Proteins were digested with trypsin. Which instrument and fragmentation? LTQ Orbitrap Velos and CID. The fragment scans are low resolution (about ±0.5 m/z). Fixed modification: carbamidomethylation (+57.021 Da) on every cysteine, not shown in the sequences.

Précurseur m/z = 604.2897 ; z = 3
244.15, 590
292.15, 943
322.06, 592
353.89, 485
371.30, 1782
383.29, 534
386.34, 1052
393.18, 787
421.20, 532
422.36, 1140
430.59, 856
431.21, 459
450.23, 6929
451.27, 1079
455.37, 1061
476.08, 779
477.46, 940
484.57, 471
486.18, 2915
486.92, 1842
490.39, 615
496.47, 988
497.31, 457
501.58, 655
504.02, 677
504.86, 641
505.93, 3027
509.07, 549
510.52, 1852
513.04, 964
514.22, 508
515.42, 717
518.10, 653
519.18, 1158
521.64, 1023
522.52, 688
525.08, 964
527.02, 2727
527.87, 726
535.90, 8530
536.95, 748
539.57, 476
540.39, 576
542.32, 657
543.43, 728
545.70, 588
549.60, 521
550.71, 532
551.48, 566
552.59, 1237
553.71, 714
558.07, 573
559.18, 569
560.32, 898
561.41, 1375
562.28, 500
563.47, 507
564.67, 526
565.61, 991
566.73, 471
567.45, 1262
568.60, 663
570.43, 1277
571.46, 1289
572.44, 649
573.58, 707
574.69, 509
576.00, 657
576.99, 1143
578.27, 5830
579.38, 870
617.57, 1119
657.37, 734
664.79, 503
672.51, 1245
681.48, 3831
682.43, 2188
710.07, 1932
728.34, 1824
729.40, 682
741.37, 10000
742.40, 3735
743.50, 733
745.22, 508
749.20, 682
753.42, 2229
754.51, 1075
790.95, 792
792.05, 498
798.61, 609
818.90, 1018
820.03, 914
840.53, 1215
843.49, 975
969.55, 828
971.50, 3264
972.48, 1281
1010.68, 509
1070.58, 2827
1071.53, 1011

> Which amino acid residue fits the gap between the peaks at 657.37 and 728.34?
Observed 70.97, residue mass 71.04, matched to alanine (A).

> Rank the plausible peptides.
RGLQDSADQVYQGAM[Oxidation]R
ID confidence: 99%

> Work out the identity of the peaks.
y6++ (371.30); y3 (393.18); b8++ (422.36); y4 (450.23); y4 iso1 (451.27); b4 (455.37); b9-H2O++ (477.46); b9++ (486.18); b10-H2O++ (527.02); b10++ (535.90); y5-H2O (560.32); b5 (570.43); y5 (578.27); y5 iso1 (579.38); b11++ (617.57); b6 (657.37); b12-H2O++ (672.51); b12++ (681.48); b13++ (710.07); b7 (728.34); b7 iso1 (729.40); y6 (741.37); y6 iso1 (742.40); b15++ or y15-H2O++ (818.90); y7 (840.53); b8 (843.49); b9 (971.50); b9 iso1 (972.48); b10 (1070.58); b10 iso1 (1071.53)

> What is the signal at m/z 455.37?
Ion: b4. m/z: 455.37. Corresponds to the first 4 residues (RGLQ), charge 1+.

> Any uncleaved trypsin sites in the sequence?
1 (after R1).